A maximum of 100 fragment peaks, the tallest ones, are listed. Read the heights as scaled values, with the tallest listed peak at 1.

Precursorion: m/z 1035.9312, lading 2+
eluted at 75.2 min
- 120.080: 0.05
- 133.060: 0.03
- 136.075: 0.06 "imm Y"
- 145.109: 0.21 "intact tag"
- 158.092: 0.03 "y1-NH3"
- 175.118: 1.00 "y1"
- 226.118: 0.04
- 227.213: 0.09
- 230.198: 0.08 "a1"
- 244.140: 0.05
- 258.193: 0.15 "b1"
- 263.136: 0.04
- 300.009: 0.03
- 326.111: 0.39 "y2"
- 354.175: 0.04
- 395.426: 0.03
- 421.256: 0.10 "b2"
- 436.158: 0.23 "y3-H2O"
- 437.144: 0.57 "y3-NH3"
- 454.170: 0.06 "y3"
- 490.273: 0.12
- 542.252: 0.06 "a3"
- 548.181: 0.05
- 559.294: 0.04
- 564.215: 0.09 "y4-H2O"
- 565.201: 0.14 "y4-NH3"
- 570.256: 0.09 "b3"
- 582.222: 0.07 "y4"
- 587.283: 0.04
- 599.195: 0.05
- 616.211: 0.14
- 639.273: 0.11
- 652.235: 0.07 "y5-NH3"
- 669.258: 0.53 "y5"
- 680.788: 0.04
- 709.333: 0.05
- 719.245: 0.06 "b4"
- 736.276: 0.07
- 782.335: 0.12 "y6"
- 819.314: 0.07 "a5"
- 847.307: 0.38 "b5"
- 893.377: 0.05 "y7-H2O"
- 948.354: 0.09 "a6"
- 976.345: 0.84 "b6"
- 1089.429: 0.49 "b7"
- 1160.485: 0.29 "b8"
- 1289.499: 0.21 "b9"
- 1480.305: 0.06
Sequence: (+144.10)-LYC(+45.99)C(+45.99)QELAEISQQC(+47.98)R
Confidence in the match: 90%
Modified residues: an iTRAQ 4-plex tag on the N-terminus, methylthio (MMTS) blocking on C3, methylthio (MMTS) blocking on C4 and trioxidation on C14 | Elemental formula: C79[13C]3H135N22[15N]O29S5 | Monoisotopic mass: 2069.8471 Da | Backbone bonds with an ion: 14 of 14 | Residues whose order the peaks leave open: none

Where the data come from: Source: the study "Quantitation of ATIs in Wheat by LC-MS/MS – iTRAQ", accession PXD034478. Organisms in this study: Triticum aestivum and Triticum turgidum subsp. durum. Recorded for this sample: material: wholemeal flour (grain); extract: total extractable protein (50% 1-propanol, Tris-HCl, DTT), tryptic peptides; itraq mix: control cultivar (114, 116) and ATI-silenced line (115, 117). The digestion used trypsin. Instrument of acquisition: Q Exactive HF.